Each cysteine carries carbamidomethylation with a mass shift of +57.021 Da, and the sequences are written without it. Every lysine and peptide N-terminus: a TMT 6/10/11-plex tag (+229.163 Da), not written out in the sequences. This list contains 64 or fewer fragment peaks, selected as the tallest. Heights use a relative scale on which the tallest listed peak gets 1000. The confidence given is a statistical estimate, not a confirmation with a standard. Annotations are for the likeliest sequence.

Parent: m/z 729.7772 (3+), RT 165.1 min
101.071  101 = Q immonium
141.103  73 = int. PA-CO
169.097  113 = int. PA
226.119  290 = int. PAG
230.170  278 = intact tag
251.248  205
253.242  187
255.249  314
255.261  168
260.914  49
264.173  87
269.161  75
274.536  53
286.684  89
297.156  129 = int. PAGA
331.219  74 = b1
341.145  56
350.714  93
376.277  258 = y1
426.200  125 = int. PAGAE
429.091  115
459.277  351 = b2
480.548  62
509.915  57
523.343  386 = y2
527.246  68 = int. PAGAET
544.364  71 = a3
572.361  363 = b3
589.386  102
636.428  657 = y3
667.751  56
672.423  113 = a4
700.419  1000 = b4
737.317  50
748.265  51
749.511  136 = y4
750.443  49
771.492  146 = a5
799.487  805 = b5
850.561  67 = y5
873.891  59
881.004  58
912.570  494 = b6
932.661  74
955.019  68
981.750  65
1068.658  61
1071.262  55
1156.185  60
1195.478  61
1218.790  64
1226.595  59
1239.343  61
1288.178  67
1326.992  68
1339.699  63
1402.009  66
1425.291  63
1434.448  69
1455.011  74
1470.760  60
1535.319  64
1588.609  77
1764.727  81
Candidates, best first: {"TQIQVLPAGAETILFK": "99%"}
Modifications: only the fixed ones
Chemical formula: C96[13C]8H173N21[15N]2O27
Monoisotopic mass: 2186.3080 Da
Cleavages seen: 11 of 15
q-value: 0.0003
Protein: Scinderin like b (A0A3Q2DR80)
Neutral mass: 2186.310 Da
Order taken from the database: P7-E11

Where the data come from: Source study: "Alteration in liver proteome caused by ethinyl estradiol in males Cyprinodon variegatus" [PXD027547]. Sample from Cyprinodon variegatus. Sample details: run type: fraction series; material: liver; sex: male; TMT mix: 5 ethinyl estradiol 100 ng/L pools and 5 solvent control (DMSO) pools; time: 7 days exposure. The digestion used trypsin. Acquisition was done on LTQ Orbitrap Elite.